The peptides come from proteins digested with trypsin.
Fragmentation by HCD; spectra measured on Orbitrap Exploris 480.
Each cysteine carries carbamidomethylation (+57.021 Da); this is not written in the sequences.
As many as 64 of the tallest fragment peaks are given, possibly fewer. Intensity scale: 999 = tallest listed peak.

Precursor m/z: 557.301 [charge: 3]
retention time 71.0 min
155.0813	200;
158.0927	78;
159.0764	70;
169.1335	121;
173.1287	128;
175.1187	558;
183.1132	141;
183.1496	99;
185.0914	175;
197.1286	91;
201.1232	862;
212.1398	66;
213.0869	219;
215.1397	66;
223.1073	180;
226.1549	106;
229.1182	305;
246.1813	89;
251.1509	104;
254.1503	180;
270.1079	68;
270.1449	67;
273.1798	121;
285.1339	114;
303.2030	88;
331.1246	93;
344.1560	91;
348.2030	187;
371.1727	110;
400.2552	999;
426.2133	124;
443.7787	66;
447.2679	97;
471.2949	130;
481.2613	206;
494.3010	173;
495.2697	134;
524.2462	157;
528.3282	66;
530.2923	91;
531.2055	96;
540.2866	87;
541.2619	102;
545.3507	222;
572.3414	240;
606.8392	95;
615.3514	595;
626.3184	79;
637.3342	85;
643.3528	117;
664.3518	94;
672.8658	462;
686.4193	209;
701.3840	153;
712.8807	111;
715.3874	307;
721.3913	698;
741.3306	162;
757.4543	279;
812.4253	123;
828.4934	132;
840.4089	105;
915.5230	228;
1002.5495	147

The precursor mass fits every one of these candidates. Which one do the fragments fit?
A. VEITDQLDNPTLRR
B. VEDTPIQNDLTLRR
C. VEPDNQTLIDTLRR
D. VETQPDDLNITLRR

Answer C: VEPDNQTLIDTLRR. Matches (b and y ions) = 5 for A, 5 for B, 9 for C and 6 for D.

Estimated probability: 0.99
Peak assignments: y1 = 175.1187, y4 = 545.3507, y4++ = 273.1798, y7++ = 443.7787, y8++ = 494.3010, y10++ = 615.3514, y11++ = 672.8658, y12++ = 721.3913, y12+++ = 481.2613, b2 = 229.1182, y1-NH3 = 158.0927, y4-NH3 = 528.3282, y5-NH3 = 643.3528, y10-NH3++ = 606.8392, y11-NH3++ = 664.3518, y12-NH3++ = 712.8807, a2 = 201.1232, NQT internal = 344.1560